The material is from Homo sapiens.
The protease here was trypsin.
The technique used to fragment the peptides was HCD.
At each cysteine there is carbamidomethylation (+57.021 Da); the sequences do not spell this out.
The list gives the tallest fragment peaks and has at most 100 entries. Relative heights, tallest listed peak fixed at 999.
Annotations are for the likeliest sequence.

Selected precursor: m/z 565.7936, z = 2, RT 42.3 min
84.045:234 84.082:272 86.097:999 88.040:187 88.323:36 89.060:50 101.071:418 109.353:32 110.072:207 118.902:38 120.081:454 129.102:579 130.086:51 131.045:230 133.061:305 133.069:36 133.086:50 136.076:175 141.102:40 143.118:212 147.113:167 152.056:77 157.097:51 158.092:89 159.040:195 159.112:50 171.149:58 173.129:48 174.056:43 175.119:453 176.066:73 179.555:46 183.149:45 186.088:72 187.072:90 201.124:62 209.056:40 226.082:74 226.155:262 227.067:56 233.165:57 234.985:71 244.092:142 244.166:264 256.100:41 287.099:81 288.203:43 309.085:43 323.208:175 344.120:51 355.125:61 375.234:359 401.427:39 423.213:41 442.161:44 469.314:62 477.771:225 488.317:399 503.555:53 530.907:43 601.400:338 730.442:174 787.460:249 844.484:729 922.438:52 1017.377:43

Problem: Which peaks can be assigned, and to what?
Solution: y1 +R (175.119); y2 +L (288.203); y3 +S (375.234); y4 +L (488.317); y5 +L (601.400); y6 +E (730.442); y7 +G (787.460); y8 +G (844.484); b1 +(carb)-D (159.040); b2 +Q (287.099); b3 +G (344.120); y1-NH3 (158.092); y9-H2O²⁺ (477.771); a1 (131.045); internal LS-CO (173.129); internal QG (186.088); internal GE (187.072); internal LS (201.124); internal GGE-H2O (226.082); internal GGE (244.092); immonium E-H2O (84.045); immonium L/I (86.097); immonium D (88.040); immonium Q (101.071)

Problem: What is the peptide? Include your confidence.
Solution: (carb)-DQGGELLSLR
ID confidence: near certain
Other possibilities: none

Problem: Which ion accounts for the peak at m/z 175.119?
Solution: The peak at m/z 175.119 is the ion y1, which here means the last residue (R), charge 1+.

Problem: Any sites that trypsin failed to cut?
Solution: No missed cleavages.

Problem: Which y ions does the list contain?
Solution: y1, y2, y3, y4, y5, y6, y7 and y8.

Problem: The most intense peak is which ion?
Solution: m/z 86.097, ion immonium L/I, the immonium ion of leucine or isoleucine.